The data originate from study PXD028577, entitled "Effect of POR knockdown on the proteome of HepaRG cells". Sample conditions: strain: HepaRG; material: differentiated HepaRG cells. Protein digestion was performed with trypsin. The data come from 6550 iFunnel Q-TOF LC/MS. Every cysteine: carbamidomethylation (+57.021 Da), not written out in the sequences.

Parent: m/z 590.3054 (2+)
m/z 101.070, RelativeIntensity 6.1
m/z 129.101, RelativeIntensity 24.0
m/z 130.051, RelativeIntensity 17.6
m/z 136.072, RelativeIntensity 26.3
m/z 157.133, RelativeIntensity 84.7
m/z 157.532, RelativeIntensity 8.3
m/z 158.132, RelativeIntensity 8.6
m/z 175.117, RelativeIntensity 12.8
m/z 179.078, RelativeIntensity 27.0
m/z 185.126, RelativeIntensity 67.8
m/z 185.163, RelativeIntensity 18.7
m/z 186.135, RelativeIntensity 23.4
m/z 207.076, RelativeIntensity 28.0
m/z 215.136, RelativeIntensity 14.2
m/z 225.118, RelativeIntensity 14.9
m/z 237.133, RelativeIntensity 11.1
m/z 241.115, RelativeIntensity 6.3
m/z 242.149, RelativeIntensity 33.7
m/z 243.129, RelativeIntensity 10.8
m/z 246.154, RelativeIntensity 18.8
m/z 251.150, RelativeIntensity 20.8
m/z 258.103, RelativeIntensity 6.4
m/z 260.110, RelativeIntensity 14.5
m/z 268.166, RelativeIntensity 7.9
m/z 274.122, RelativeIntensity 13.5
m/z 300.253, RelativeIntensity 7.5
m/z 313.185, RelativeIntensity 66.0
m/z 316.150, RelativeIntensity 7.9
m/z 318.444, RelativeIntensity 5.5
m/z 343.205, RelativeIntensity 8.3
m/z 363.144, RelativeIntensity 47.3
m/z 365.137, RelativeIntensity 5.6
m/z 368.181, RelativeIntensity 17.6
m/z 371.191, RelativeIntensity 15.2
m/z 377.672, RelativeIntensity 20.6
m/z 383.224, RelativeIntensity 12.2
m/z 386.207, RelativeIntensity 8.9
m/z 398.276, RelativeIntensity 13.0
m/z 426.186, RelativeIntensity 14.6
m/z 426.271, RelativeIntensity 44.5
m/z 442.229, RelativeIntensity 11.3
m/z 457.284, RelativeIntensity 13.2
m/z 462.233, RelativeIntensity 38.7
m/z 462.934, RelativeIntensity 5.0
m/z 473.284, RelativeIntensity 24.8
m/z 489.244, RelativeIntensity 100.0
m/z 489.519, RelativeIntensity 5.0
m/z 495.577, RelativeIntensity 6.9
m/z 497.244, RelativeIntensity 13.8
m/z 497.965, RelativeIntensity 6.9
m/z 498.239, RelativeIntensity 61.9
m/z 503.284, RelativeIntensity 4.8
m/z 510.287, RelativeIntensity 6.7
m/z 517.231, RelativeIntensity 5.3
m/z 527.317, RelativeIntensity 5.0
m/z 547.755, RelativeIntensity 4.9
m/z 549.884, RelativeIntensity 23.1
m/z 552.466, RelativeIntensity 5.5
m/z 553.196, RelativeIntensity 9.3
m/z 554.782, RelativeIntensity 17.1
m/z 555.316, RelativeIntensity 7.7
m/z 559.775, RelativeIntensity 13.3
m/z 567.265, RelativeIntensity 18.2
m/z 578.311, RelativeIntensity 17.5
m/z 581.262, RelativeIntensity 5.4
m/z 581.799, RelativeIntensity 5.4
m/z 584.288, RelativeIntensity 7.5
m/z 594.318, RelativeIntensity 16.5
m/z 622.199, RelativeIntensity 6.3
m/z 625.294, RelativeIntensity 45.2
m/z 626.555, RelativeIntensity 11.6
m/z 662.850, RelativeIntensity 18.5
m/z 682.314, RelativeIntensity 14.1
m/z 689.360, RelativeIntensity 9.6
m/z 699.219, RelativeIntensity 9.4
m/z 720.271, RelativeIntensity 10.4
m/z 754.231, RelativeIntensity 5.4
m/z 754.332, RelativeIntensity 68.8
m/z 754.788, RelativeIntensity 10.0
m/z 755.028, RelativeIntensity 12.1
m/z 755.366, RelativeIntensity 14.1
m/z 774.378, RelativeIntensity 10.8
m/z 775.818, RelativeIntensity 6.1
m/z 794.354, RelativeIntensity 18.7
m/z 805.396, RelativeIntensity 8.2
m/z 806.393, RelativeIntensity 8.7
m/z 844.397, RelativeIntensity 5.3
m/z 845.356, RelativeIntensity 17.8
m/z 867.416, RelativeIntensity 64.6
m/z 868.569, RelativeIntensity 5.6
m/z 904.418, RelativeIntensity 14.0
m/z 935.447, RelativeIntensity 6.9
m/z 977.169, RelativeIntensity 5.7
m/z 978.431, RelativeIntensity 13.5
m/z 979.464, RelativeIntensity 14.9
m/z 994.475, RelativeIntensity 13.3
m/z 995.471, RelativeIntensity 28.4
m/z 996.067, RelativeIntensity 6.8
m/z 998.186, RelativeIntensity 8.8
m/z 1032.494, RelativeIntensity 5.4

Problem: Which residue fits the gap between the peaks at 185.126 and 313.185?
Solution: Peak-to-peak difference 128.059; matches glutamine (Q), residue mass 128.059.

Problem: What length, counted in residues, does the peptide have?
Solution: The peptide is 10 residues long.

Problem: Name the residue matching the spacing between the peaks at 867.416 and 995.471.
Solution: A gap of 128.055 fits glutamine (Q), residue mass 128.059.

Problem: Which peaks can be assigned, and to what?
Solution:
101.07	Imm-Q
136.07	Imm-Y
157.13	a2
175.12	y1
185.13	b2
242.15	internal IQ
246.15	y2
313.19	b3
371.19	internal QLE
377.67	y6^2
398.28	a4
426.27	b4
462.23	y4
489.24	y8-18^2
498.24	y8^2
527.32	a5
554.78	y9^2
555.32	b5
625.29	y5
754.33	y6
805.40	b7
867.42	y7
978.43	y8-17
995.47	y8

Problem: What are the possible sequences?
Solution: AIQLEYSEAR (confidence 0.99)

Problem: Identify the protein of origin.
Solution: 26S proteasome non-ATPase regulatory subunit 3 (PSMD3, O43242), residues 297 to 306.

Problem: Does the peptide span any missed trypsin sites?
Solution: The peptide contains none.